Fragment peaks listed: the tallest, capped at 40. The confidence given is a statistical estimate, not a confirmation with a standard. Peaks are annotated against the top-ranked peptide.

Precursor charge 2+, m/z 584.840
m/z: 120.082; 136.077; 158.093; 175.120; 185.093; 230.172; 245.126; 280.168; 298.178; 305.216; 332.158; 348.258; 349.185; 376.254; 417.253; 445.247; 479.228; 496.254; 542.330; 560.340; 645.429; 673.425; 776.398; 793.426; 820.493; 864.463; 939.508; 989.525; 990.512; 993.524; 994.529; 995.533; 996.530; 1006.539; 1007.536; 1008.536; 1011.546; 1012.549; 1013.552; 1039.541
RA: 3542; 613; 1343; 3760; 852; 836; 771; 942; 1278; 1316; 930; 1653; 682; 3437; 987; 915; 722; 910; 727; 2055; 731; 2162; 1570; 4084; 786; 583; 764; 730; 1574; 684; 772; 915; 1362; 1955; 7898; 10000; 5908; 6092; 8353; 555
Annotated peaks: 175.120 y1, 349.185 y3, 496.254 y4, 793.426 y7, 376.254 b1, 560.340 b3, 673.425 b4, 820.493 b5, 158.093 y1-NH3, 245.126 y2-NH3, 332.158 y3-NH3, 479.228 y4-NH3, 776.398 y7-NH3, 542.330 b3-H2O, 348.258 a1, 645.429 a4, 280.168 int PSL-H2O, 298.178 int PSL, 445.247 int PSLF, 120.082 immonium F, 305.216 cleaved tag
Candidate: [TMTpro]-APSLFSSR, probability 0.99
Mods: a TMTpro tag on the N-terminus
Molecular formula: C46[13C]7H86N12[15N]2O15
Theoretical neutral mass: 1167.6573 Da
Bonds covered: 5 of 7
Observed mass: 1167.665 Da

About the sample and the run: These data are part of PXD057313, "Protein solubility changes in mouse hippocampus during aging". Species: Mus musculus. Experimental condition: run type: fraction series; material: hippocampus; fraction: 9. The digestion used trypsin. Acquired on Orbitrap Exploris 480 with HCD.